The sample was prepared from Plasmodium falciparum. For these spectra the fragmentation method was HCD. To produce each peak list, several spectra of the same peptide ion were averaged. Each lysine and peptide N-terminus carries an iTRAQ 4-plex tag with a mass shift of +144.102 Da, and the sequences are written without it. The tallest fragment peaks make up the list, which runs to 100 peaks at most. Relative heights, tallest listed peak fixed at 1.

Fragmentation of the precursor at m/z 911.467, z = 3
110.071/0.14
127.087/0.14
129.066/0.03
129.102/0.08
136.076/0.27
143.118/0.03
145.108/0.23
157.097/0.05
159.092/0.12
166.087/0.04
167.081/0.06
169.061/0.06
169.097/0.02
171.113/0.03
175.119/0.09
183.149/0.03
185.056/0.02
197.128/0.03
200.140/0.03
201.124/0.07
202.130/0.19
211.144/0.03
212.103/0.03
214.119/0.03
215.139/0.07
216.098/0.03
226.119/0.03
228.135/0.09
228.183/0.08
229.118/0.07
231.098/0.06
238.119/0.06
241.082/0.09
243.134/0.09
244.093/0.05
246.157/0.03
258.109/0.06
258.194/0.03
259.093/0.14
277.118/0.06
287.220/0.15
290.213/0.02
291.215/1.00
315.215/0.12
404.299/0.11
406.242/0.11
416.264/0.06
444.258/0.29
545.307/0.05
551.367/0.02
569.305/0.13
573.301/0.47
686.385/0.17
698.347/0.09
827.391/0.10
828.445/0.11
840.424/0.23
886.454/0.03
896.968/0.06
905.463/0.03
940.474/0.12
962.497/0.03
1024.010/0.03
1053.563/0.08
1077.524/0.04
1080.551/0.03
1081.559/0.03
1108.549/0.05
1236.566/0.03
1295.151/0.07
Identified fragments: 291.22 -> y1 +K, 406.24 -> y2 +D, 569.31 -> y3 +Y, 698.35 -> y4 +E, 827.39 -> y5 +E, 940.47 -> y6 +I, 1053.56 -> y7 +I, 828.45 -> y11 2+, 1024.01 -> y14 2+ +FED, 1080.55 -> y15 2+ +I, 202.13 -> b1 +G, 315.22 -> b2 +I, 444.26 -> b3 +E, 573.30 -> b4 +E, 686.39 -> b5 +I, 962.50 -> b7 +FE, 1077.52 -> b8 +D, 840.42 -> b12 2+, 896.97 -> b13 2+ +I, 287.22 -> a2, 416.26 -> a3, 545.31 -> a4, 905.46 -> p-H2O 3+, 201.12 -> internal-DI-CO, 215.14 -> internal-IE-CO, 216.10 -> internal-TN, 229.12 -> internal-DI, 231.10 -> internal-EE-CO, 241.08 -> internal-EE-H2O, 243.13 -> internal-IE, 259.09 -> internal-EE, 277.12 -> internal-FE, 136.08 -> Imm-Y, 145.11 -> intact tag
Possible identities: {"GIEEIFEDTNKDIIEEYDK": "99%"}
Mods: only the fixed ones; Molecular formula: C113[13C]9H190N25[15N]3O42; Monoisotopic mass: 2731.3805 Da; Bond coverage: 14 of 18; Order taken from the database: F6-E7, T9-D12